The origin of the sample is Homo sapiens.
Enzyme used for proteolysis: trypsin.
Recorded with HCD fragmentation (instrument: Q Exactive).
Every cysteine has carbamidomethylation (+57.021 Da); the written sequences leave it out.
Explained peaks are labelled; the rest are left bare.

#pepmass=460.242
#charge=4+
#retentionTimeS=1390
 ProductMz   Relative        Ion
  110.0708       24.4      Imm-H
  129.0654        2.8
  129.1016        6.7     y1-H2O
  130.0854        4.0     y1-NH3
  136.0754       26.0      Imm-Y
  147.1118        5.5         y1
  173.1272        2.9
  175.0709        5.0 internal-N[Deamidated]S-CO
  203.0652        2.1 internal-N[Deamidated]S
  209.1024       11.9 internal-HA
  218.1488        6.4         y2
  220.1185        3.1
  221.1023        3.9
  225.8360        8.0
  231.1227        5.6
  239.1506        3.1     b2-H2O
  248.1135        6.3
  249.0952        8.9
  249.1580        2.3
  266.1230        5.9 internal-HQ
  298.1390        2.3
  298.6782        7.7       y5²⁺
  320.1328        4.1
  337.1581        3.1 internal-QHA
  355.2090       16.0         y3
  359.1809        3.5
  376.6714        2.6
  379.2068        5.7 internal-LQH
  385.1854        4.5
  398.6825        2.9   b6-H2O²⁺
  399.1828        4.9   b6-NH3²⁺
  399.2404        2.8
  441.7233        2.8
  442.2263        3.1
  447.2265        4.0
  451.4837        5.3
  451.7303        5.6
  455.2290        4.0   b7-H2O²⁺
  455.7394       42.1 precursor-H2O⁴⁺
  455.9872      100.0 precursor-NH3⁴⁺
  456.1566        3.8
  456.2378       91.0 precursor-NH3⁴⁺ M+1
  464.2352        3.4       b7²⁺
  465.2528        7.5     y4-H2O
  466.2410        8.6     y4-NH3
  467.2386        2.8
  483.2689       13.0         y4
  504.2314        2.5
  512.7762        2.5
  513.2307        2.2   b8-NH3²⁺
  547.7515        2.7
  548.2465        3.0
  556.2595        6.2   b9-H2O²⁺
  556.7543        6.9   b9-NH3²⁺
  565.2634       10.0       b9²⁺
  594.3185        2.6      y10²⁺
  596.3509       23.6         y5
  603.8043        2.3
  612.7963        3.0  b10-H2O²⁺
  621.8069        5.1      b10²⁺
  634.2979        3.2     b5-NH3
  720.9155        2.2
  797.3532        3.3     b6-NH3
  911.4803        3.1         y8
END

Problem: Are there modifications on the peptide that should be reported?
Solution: Yes. What should be reported: deamidation on N8.

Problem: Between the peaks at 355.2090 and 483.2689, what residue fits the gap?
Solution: A gap of 128.0599 fits glutamine (Q), residue mass 128.0586.

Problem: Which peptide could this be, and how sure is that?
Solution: QKHQEYLN[Deamidated]SILQHAK
P(correct): 90%

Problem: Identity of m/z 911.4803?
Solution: The peak at m/z 911.4803 is assigned to y8, which represents the last 8 residues (NSILQHAK), charge 1+.